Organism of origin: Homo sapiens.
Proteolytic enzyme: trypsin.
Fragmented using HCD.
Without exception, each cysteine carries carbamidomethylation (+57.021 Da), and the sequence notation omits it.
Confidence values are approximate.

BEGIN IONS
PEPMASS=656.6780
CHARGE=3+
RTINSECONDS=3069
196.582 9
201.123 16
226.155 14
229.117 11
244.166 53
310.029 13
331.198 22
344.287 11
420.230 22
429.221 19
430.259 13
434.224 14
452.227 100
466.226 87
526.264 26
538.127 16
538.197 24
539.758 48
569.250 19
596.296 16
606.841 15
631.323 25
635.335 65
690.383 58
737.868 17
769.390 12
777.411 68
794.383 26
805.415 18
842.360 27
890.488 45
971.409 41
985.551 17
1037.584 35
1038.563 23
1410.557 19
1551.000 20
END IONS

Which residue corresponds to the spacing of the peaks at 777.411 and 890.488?
Observed 113.077, residue mass 113.084, matched to leucine or isoleucine (L/I).

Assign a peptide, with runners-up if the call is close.
VM[Oxidation]RVEYHFLSPYVSPK (almost certain)

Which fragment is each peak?
244.166 is y2+, 331.198 is y3+, 430.259 is y4+, 690.383 is y6+, 777.411 is y7+, 890.488 is y8+, 1037.584 is y9+, 631.323 is b5+, 794.383 is b6+, 466.226 is b7++, 539.758 is b8++, 596.296 is b9++, 226.155 is y2-H2O+, 635.335 is prec-CH4SO+++, 201.123 is int. LS, 229.117 is int. VE

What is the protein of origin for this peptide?
Transferrin receptor protein 1 (TFRC, P02786), residues 678 to 693.

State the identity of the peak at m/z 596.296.
The peak at m/z 596.296 belongs to b9++, i.e. the first 9 residues (VMRVEYHFL), charge 2+.

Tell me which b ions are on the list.
b5, b6, b7, b8 and b9.